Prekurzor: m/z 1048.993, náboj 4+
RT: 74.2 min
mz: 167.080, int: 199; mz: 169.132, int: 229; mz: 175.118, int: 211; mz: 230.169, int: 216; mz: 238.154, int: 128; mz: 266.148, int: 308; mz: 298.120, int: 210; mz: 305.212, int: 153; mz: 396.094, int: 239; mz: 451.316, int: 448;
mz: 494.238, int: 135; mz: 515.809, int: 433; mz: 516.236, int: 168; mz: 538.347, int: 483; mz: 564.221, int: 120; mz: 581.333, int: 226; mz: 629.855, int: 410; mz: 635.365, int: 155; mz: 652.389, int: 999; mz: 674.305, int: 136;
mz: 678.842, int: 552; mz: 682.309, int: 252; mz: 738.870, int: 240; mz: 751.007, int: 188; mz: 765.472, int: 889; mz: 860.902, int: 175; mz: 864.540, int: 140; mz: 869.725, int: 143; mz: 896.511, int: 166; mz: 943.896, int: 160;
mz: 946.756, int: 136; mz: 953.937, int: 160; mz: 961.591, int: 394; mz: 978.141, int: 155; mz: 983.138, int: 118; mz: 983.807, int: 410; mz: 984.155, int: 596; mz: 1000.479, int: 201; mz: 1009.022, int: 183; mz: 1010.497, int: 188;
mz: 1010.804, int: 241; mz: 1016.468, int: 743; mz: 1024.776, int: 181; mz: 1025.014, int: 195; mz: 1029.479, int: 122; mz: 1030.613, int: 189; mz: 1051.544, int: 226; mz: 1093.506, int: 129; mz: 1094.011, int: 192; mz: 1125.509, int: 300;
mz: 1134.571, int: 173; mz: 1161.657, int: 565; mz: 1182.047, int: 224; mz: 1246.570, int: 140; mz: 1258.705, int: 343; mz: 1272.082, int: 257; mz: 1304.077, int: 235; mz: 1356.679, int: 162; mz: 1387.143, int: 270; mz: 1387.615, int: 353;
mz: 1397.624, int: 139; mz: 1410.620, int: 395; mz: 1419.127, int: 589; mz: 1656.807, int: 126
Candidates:
* (+304.21)-M(+15.99)ESLSSHRIDEDGENTQIEDTEPMS(+79.97)PVLNSK(+304.21) (65%)
* (+304.21)-M(+15.99)ESLSSHRLDEDGENTQIEDTEPMS(+79.97)PVLNSK(+304.21) (30%)
Observed mass: 4191.943 Da
Peaks accounted for (top candidate): y(3) 652.39, y(4) 765.47, b(22)^2+ 1419.13, y(8)-H3PO4 1161.66, y(9)^2+ 678.84, y(2) 538.35, y(1) 451.32, y(7)-H3PO4^2+ 515.81, y(9)-H3PO4^2+ 629.86, b(22)-NH3^2+ 1410.62, y(6) 961.59, y(9)-H3PO4 1258.71, b(17)^2+ 1125.51, b(10)^2+ 738.87, internal-PMS(+79.97) 396.09, b(20)^2+ 1304.08, y(8)-H3PO4^2+ 581.33, b(18)^2+ 1182.05, y(7)-H3PO4 1030.61, b(12)^2+ 860.90, y(9) 1356.68, b(14)^2+ 953.94, y(3)-NH3 635.37, cleaved tag 305.21, b(20)^3+ 869.73, b(19)^2+ 1246.57, y(5) 864.54, b(15)^3+ 674.31, b(12)-CH4SO 1656.81

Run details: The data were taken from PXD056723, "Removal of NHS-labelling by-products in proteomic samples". Species in the dataset: Homo sapiens and Bos taurus. The sample: strain: Expi293; material: cell line tryptic peptides; treatment: pooled quench conditions; extract: phosphopeptide enriched (Zr IMAC); pooled channels: Tris, hydroxylamine, methylamine quench. Protease used: trypsin. Peptides were fragmented with HCD and the spectra were recorded on Orbitrap Ascend.